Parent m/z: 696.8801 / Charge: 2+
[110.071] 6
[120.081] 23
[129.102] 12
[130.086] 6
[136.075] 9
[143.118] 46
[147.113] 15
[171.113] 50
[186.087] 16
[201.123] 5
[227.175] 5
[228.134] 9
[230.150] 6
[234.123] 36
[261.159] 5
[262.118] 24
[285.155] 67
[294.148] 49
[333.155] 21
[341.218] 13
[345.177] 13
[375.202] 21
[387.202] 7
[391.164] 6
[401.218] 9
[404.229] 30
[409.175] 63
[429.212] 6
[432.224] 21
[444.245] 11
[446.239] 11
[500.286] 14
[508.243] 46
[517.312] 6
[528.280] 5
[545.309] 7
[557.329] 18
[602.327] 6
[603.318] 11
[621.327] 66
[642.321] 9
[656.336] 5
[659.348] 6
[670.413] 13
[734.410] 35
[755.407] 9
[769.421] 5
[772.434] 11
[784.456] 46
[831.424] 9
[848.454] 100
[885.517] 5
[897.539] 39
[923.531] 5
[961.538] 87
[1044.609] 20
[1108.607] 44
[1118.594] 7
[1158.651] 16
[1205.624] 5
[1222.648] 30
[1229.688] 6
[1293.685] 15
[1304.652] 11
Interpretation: VANFLNILVDM[Oxidation]K, 99%
Modified residues: oxidation on M11; Error: -1.9 ppm; Cleavages seen: 11 of 11; Cleavage: one end was not made by the enzyme; Order not shown by the fragments: none
Assigned peaks: 147.113 -> y(1); 294.148 -> y(2); 409.175 -> y(3); 508.243 -> y(4); 621.327 -> y(5); 734.410 -> y(6); 848.454 -> y(7); 961.538 -> y(8); 1108.607 -> y(9); 1222.648 -> y(10); 1293.685 -> y(11); 171.113 -> b(2); 285.155 -> b(3); 432.224 -> b(4); 545.309 -> b(5); 659.348 -> b(6); 772.434 -> b(7); 885.517 -> b(8); 129.102 -> y(1)-18; 130.086 -> y(1)-17; 230.150 -> y(2)-64; 345.177 -> y(3)-64; 391.164 -> y(3)-18; 444.245 -> y(4)-64; 557.329 -> y(5)-64; 603.318 -> y(5)-18; 670.413 -> y(6)-64; 784.456 -> y(7)-64; 831.424 -> y(7)-17; 897.539 -> y(8)-64; 1044.609 -> y(9)-64; 1158.651 -> y(10)-64; 1205.624 -> y(10)-17; 1229.688 -> y(11)-64; 528.280 -> b(5)-17; 642.321 -> b(6)-17; 755.407 -> b(7)-17; 143.118 -> a(2); 404.229 -> a(4); 517.312 -> a(5); 186.087 -> AN internal; 227.175 -> IL internal; 228.134 -> LN internal; 234.123 -> NF-28 internal; 261.159 -> FL internal; 262.118 -> NF internal; 333.155 -> ANF internal; 341.218 -> LNI internal; 375.202 -> NFL internal; 446.239 -> ANFL internal; 120.081 -> imm(F)

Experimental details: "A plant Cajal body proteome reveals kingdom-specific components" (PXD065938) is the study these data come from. Material from Nicotiana benthamiana was analysed. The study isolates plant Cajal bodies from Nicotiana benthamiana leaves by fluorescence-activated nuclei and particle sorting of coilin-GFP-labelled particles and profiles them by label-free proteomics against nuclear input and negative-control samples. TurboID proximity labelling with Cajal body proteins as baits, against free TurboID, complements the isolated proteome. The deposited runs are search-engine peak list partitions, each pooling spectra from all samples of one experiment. Sample details: material: leaf nuclear fractions and isolated Cajal bodies; extract: fluorescence-activated sorted nuclei and particles, crosslink reversed; method: label-free, Orbitrap Exploris 480, top20 HCD; pooled peak list. Digestion was done with trypsin. Fragments with a clear isotope pattern were recalculated as singly charged ions.